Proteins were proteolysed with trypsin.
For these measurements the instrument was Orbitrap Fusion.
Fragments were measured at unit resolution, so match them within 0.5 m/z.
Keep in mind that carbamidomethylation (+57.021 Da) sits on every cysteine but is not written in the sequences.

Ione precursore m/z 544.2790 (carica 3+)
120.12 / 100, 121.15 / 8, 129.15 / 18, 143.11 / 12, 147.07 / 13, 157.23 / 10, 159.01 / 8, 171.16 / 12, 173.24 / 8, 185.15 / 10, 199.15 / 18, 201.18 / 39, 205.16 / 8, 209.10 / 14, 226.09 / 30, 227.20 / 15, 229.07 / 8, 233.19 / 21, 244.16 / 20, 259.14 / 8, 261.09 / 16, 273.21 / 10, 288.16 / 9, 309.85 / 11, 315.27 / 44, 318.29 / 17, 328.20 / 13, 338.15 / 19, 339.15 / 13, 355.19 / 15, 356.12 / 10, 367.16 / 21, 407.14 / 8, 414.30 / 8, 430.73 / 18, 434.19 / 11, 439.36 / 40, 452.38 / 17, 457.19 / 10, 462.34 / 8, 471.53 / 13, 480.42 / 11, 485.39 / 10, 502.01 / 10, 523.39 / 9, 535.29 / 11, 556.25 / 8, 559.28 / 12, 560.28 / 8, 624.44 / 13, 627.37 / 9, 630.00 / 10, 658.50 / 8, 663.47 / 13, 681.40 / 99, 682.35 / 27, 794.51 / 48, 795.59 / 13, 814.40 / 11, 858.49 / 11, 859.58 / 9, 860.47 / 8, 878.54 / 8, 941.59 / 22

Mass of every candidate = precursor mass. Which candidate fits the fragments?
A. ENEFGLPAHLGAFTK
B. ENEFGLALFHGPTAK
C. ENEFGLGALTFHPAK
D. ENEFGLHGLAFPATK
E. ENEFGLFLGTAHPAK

Candidate E, ENEFGLFLGTAHPAK.

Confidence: very strong, 99%
Annotation:
120.12  imm F
681.40  y7
794.51  y8
315.27  y3
201.18  y2-NH3
226.09  b2-H2O
682.35  y7 isotope
941.59  y9
244.16  b2
129.15  y1-H2O
452.38  y4
355.19  b3-H2O
147.07  y1
795.59  y8 isotope
624.44  y6
471.53  y9++
559.28  b5-H2O
630.00  y12++
523.39  y5
462.34  y9-H2O++
556.25  y11++